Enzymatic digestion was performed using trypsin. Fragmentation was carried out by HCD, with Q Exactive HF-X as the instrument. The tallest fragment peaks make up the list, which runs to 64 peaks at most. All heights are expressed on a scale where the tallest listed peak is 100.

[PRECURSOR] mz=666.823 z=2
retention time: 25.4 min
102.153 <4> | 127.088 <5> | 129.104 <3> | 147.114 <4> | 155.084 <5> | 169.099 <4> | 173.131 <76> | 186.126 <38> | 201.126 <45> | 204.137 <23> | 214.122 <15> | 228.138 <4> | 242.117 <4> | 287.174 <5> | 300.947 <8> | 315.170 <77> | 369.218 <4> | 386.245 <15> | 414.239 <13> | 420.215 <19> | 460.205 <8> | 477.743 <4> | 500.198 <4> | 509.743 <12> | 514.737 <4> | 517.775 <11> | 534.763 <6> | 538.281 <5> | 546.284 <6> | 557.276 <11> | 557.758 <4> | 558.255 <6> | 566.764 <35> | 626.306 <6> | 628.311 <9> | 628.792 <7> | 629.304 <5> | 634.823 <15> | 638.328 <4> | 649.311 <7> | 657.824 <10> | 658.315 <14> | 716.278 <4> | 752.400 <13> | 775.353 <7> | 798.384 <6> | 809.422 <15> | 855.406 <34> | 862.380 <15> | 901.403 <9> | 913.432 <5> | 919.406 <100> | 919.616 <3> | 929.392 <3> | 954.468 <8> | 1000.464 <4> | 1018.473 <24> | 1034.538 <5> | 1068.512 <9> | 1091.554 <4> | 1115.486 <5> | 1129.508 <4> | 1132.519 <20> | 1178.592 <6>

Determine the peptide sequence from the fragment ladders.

The 2+ precursor ion, m/z 666.823, has neutral mass 1331.631 Da.

y ions in order from the C-terminus, measured from water plus a proton (19.018):
y1 147.114: +128.096 = K
y2 204.137: +57.023 = G
y4 420.215: +216.078 = a gap that fits C + L/I, or D + T, or E + S (order open)
y5 557.276: +137.061 = H
y6 628.311: +71.035 = A
y7 775.353: +147.042 = M(+15.99)
y8 862.380: +87.027 = S
y9 919.406: +57.026 = G
y10 1018.473: +99.067 = V
y11 1132.519: +114.046 = N
The whole peptide (MH+) lies 200.12 above the last y ion, matching a gap that fits L/I + S, or T + V (order open)

b ions: N-terminus first, starting mass one proton (1.007):
b2 201.126: +200.119 = a gap that fits L/I + S, or T + V (order open)
b3 315.170: +114.044 = N
b4 414.239: +99.069 = V
b? 913.432: +499.193 = residues left unassigned
b? 1000.464: +87.032 = S
b? 1129.508: +129.044 = E
Subtracting water and the last b ion from MH+: 185.12 = a gap that fits G + K (order open)

Sequence with mass gaps: (200.119 Da)NVGSM(ox)AHSEGK.

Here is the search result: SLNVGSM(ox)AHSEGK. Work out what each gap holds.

The gap of 200.119 is SL, calculated 200.116.
Whole peptide: calculated 1331.614 Da, measured 1331.631.

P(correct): 0.99
Annotation:
* 129.104 = y1-H2O+
* 147.114 = y1+
* 173.131 = a2+
* 186.126 = y2-H2O+
* 201.126 = b2+
* 204.137 = y2+
* 214.122 = int(NV)
* 228.138 = int(LN)
* 287.174 = a3+
* 315.170 = b3+
* 386.245 = a4+
* 414.239 = b4+
* 420.215 = y4+
* 460.205 = y9++
* 477.743 = y10-CH4SO++
* 509.743 = y10++
* 534.763 = y11-CH4SO++
* 557.276 = y5+
* 557.758 = y11-H2O++
* 558.255 = y11-NH3++
* 566.764 = y11++
* 628.311 = y6+
* 634.823 = p-CH4SO++
* 658.315 = p-NH3++
* 775.353 = y7+
* 798.384 = y8-CH4SO+
* 855.406 = y9-CH4SO+
* 862.380 = y8+
* 913.432 = b9+
* 919.406 = y9+
* 1000.464 = b10+
* 1018.473 = y10+
* 1115.486 = y11-NH3+
* 1129.508 = b11+
* 1132.519 = y11+